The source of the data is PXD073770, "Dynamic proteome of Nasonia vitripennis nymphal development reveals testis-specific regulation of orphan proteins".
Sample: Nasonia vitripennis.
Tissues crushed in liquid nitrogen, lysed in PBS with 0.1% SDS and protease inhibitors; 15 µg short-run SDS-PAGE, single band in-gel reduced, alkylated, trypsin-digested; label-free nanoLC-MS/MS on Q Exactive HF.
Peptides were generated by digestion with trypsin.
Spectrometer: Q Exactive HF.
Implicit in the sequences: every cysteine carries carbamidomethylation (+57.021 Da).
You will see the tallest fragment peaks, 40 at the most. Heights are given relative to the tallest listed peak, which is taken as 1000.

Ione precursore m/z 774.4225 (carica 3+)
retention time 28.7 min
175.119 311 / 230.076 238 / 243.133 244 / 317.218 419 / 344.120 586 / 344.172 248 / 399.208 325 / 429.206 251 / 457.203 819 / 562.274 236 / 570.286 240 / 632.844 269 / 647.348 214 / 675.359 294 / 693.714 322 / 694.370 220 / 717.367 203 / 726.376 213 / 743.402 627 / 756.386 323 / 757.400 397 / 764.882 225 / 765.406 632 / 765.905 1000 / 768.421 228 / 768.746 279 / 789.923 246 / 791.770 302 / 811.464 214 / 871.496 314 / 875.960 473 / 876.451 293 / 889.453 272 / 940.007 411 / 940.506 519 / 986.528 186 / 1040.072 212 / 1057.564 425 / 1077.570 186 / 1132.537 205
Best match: LETVKEAEKHVADKPQEITR [90%]
Modifications: none
Formula: C100H169N29O34
Precursor error: +3.0 ppm
Matched intensity: 42%
Bond coverage: 9 of 19
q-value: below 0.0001
Measured neutral mass: 2320.246 Da
Residues whose order the peaks leave open: L1-E2, T3-V4, E6-K9, H10-V11, P15-T19
Peak annotations:
| m/z | ion |
|---|---|
| 175.119 | y1 |
| 243.133 | b2 |
| 632.844 | b11++ |
| 647.348 | y11++ |
| 693.714 | y18+++ |
| 717.367 | b13-NH3++ |
| 726.376 | y6-NH3 |
| 743.402 | y6 |
| 768.421 | precursor-H2O+++ |
| 768.746 | precursor-NH3+++ |
| 789.923 | b14++ |
| 871.496 | y7 |
| 875.960 | y15++ |
| 940.007 | y16++ |
| 940.506 | y16++ isotope |
| 986.528 | y8 |
| 1040.072 | y18++ |
| 1057.564 | y9 |